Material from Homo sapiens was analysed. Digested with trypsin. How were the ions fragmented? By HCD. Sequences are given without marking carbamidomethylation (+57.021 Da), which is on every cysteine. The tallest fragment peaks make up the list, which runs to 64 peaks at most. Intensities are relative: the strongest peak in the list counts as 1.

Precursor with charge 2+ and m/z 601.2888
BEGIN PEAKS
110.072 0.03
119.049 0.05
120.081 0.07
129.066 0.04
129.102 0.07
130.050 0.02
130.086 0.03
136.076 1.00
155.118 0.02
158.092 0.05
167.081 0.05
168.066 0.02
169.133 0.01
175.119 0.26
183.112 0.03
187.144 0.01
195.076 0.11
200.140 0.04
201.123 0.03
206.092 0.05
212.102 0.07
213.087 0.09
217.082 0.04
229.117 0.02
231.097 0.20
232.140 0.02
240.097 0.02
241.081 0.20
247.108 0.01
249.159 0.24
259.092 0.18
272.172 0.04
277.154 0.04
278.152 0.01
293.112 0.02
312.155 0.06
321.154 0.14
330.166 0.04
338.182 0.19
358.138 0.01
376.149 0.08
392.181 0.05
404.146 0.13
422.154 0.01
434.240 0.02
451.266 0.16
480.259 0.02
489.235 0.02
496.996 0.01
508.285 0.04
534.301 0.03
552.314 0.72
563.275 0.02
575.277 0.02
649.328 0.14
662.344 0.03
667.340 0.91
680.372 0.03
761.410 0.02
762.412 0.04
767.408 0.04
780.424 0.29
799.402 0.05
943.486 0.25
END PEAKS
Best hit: Q[+0.9840]EYLDTLYR
Confidence in the match: firm, 99%
Mods: deamidation on Q1
Formula: C54H80N12O19
Calculated monoisotopic mass: 1200.5663 Da
Intensity explained: 81%
Protein match: Eukaryotic translation initiation factor 3 subunit E (EIF3E, P60228)
Residues: 125-133
Observed mass: 1200.563 Da
Residues whose order the peaks leave open: Q1-E2
Peak labels: {"y1": 175.119, "y2": 338.182, "y3": 451.266, "y4": 552.314, "y5": 667.340, "y6": 780.424, "y7": 943.486, "b2": 259.092, "b3": 422.154, "y1-NH3": 158.092, "y2-NH3": 321.154, "y3-NH3": 434.240, "y4-H2O": 534.301, "y5-H2O": 649.328, "y6-H2O": 762.412, "b2-H2O": 241.081, "b3-H2O": 404.146, "a2": 231.097, "internal-LD-CO": 201.123, "internal-DT": 217.082, "internal-LD": 229.117, "internal-YL-CO": 249.159, "internal-YL": 277.154, "internal-EY": 293.112, "internal-LDT-H2O": 312.155, "internal-LDT": 330.166, "internal-YLD": 392.181, "immonium Y": 136.076}